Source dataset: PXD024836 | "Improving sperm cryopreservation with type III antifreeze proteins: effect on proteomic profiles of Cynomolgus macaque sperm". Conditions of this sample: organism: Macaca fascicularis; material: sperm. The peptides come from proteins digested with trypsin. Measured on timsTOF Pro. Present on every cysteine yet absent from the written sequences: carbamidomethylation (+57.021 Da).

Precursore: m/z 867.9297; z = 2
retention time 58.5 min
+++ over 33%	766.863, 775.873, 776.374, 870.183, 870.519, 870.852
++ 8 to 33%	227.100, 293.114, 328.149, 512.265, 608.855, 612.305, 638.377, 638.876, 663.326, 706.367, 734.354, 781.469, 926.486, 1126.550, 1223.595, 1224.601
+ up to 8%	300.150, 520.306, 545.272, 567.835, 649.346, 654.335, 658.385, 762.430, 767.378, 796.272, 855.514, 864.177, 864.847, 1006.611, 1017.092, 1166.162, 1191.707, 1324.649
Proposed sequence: ALPETPPAIDWAYYK
How sure: likely, 75%
Annotation:
300.150,int. AID
328.149,int. PET
512.265,b5
612.305,y10(2+)
706.367,b7
766.863,y13-18(2+)
775.873,y13(2+)
776.374,y13(2+) iso1
1126.550,y9
1223.595,y10
1224.601,y10 iso1
1324.649,y11